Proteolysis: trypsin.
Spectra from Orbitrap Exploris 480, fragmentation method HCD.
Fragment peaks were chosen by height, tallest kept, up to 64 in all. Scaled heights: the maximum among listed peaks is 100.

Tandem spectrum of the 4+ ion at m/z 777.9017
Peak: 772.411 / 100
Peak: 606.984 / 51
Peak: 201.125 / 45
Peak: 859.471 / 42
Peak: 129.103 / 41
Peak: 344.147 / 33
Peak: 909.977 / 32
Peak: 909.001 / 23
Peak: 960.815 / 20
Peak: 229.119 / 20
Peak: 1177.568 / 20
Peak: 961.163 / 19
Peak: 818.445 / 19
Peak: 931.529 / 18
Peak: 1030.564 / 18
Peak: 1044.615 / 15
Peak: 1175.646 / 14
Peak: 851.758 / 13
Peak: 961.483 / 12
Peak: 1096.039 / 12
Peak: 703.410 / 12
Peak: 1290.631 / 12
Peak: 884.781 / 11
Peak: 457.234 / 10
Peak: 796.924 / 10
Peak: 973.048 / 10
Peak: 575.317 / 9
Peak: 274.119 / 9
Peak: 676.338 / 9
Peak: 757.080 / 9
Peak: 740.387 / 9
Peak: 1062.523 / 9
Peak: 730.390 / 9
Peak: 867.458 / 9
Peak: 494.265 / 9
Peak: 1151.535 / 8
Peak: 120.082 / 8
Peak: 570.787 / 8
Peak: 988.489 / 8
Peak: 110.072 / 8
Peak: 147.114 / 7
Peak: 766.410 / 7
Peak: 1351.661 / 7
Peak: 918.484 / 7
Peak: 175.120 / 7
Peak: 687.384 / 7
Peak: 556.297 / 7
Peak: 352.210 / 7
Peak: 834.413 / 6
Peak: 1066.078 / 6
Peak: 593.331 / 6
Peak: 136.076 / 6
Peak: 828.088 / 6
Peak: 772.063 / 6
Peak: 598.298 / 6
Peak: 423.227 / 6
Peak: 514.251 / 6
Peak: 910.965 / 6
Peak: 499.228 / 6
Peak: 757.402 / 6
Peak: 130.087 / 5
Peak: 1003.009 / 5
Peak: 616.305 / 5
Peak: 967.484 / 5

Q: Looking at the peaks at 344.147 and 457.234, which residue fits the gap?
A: Observed difference: 113.087. Matching residue: leucine or isoleucine (L/I). Residue mass: 113.084.

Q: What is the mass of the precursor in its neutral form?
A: 3107.578 Da, from (m/z − 1.00728) × 4.

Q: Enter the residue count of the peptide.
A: 27 residues long.

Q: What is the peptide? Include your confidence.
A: DLDLVAKYGEADPELKSLYEEHVAFEK - highly likely, 90%

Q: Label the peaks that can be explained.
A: 147.11 is y1+, 423.23 is y3+, 494.27 is y4+, 593.33 is y5+, 730.39 is y6+, 988.49 is y8+, 1151.54 is y9+, 1351.66 is y11+, 676.34 is y11++, 740.39 is y12++, 796.92 is y13++, 909.98 is y15++, 606.98 is y15+++, 967.48 is y16++, 1003.01 is y17++, 1096.04 is y19++, 1177.57 is y20++, 828.09 is y21+++, 851.76 is y22+++, 884.78 is y23+++, 960.82 is y25+++, 229.12 is b2+, 344.15 is b3+, 457.23 is b4+, 556.30 is b5+, 918.48 is b8+, 1290.63 is b12+, 129.10 is y1-H2O+, 130.09 is y1-NH3+, 575.32 is y5-H2O+, 201.13 is a2+, 110.07 is immonium H, 120.08 is immonium F, 136.08 is immonium Y
Likely interfering peptide: WADKVGGDISIM[Oxidation]LLDKASLER [z=3] - 175.12 is y1+, 703.41 is y6+, 818.45 is y7+, 931.53 is y8+, 1044.62 is y9+